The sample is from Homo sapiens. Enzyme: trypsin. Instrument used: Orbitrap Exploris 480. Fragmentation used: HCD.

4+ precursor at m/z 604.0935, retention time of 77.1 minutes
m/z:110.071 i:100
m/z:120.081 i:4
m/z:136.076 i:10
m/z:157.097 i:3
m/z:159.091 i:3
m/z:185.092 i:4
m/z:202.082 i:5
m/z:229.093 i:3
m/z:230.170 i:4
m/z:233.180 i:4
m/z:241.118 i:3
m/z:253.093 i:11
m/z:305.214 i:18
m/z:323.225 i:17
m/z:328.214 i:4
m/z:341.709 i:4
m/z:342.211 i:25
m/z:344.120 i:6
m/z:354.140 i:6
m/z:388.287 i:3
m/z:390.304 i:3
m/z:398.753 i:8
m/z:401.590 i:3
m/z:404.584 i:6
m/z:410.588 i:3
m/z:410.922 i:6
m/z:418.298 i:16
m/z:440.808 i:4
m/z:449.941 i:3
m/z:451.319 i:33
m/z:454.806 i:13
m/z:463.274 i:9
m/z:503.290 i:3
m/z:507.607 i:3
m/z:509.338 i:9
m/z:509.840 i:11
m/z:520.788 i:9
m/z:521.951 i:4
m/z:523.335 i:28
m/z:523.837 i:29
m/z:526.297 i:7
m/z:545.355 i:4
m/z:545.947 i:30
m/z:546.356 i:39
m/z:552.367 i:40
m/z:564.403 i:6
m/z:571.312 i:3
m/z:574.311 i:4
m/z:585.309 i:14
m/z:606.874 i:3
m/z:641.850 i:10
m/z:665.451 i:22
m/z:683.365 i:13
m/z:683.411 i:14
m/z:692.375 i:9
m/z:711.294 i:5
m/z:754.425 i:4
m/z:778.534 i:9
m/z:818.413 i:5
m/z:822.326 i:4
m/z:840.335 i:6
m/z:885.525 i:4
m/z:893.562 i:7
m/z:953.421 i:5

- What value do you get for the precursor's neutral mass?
  Neutral mass = 4 × (m/z − 1.00728) = 2412.345 Da.

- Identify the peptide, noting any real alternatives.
  (tmtpro)-LQHLEN(deam)ELTHDIITK(tmtpro)
ID confidence: 0.99
Lower-ranked matches: none

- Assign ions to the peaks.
  110.071 imm(H), 253.093 internal-HD, 305.214 intact tag, 342.211 b3++, 354.140 internal-THD, 390.304 a1+, 398.753 b4++, 418.298 b1+, 451.319 y1+, 463.274 b5++, 507.607 b10+++, 520.788 b6++, 545.947 b11+++, 546.356 b2+, 552.367 y2+, 585.309 b7++, 641.850 b8++, 665.451 y3+, 683.365 b9-H2O++, 683.411 b3+, 692.375 b9++, 778.534 y4+, 818.413 b11++, 893.562 y5+

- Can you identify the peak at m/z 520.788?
  The peak at m/z 520.788 is b6++: the first 6 residues (LQHLEN), charge 2+.

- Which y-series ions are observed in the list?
  y1, y2, y3, y4 and y5.